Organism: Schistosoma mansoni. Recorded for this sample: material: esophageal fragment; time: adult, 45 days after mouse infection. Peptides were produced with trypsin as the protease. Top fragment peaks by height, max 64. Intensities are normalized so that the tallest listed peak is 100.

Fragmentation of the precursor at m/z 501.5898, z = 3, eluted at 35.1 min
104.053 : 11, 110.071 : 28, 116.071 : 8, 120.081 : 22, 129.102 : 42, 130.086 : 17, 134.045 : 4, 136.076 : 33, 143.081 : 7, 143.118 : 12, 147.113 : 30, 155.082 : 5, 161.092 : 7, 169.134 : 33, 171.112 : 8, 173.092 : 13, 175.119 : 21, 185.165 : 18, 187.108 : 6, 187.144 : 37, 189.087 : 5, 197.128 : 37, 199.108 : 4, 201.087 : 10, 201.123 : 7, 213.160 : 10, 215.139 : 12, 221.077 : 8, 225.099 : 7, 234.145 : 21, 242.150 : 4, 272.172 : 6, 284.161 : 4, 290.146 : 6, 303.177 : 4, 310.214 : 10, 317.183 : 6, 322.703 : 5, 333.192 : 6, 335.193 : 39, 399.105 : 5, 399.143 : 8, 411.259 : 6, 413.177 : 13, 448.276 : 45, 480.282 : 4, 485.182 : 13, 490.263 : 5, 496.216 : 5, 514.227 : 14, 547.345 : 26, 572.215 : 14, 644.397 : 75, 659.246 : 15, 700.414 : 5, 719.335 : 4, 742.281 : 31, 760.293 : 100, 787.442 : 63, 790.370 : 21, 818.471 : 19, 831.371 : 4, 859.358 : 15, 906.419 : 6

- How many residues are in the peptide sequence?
  Residues: 14.

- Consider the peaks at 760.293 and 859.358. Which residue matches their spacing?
  The two peaks differ by 99.065; this matches valine (V), residue mass 99.068.

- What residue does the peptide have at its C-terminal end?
  Lysine, symbol K.

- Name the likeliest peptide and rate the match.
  {"TSSHTMDVPVITSK": "99%"}

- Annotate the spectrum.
  104.053 -> immonium M, 110.071 -> immonium H, 129.102 -> y1-H2O, 130.086 -> y1-NH3, 147.113 -> y1, 161.092 -> a2, 169.134 -> internal VP-CO, 185.165 -> internal VI-CO, 187.144 -> internal IT-CO, 189.087 -> b2, 197.128 -> internal VP, 213.160 -> internal VI, 215.139 -> internal IT, 225.099 -> internal SH, 234.145 -> y2, 310.214 -> internal PVI, 317.183 -> y3-H2O, 322.703 -> y6^2+, 335.193 -> y3, 411.259 -> internal PVIT, 413.177 -> b4, 448.276 -> y4, 485.182 -> internal HTMD, 496.216 -> b5-H2O, 514.227 -> b5, 547.345 -> y5, 644.397 -> y6, 742.281 -> b7-H2O, 760.293 -> b7, 831.371 -> a8, 859.358 -> b8

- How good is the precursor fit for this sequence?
  Calculated m/z: 501.5888; error: +1.9 ppm.

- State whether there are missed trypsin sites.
  None.

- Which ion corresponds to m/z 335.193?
  m/z 335.193 = y3; the last 3 residues (TSK), charge 1+.

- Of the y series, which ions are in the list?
  y1, y2, y3, y4, y5 and y6.